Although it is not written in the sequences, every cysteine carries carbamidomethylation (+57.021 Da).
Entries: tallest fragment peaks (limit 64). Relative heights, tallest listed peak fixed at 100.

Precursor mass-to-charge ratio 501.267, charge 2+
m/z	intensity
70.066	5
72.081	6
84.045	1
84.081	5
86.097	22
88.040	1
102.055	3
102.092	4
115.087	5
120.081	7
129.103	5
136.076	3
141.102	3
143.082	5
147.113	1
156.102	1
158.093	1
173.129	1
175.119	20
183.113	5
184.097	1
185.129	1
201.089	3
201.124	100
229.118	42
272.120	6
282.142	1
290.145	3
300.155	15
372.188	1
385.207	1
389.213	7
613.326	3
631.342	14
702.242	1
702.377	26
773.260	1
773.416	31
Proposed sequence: DLAAELVDR (confidence 0.99)
Bond coverage: 6 of 8; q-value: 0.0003; Measured neutral mass: 1000.519 Da; Residues whose order the peaks leave open: D1-L2, E5-L6
Explained peaks: a2 at 201.12, b2 at 229.12, y7 at 773.42, y6 at 702.38, imm L/I at 86.10, y1 at 175.12, b3 at 300.16, y5 at 631.34, y3 at 389.21, imm V at 72.08, AA-CO internal at 115.09, AA internal at 143.08, y2 at 290.15, imm E at 102.06, AE internal at 201.09, imm E-H2O at 84.05, LA internal at 185.13, a1 at 88.04, LAAE internal at 385.21, y3-NH3 at 372.19, b3-H2O at 282.14, y1-NH3 at 158.09

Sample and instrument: The sample was obtained from Verticillium dahliae JR2. The sample: strain: JR2; material: mycelium; medium: potato dextrose medium; time: 5 days growth; extract: GFP-Trap pull-down eluate. The digesting enzyme was trypsin. Measurements were performed with Q Exactive HF as the instrument. The software merged each recognised isotope cluster into one peak at charge 1.